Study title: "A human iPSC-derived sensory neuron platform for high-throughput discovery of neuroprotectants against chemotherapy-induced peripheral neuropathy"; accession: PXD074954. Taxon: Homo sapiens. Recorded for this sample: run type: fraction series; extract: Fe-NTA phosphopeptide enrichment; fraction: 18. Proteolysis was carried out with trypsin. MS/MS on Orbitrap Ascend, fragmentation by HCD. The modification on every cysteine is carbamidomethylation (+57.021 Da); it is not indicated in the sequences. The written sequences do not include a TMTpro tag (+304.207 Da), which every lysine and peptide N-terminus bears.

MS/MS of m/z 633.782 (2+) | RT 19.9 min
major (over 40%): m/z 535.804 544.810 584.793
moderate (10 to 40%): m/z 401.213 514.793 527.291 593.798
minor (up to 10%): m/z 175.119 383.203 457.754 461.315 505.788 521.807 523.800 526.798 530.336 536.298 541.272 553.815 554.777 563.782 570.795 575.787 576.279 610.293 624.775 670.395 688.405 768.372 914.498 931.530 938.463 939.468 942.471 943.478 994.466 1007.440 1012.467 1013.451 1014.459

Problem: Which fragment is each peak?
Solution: y1 +R at 175.12 | y3 +PE at 401.21 | b1 +R at 461.32 | y3-H2O at 383.20 | y5-H3PO4 at 541.27 | b2-H3PO4 at 530.34 | b2-H2O at 610.29 | b4-H3PO4 at 768.37 | b6-H3PO4 at 994.47 | precursor-H3PO4++ at 584.79 | precursor-H2O++ at 624.78

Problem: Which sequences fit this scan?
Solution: RS(+79.97)AS(+79.97)PER, probability 99%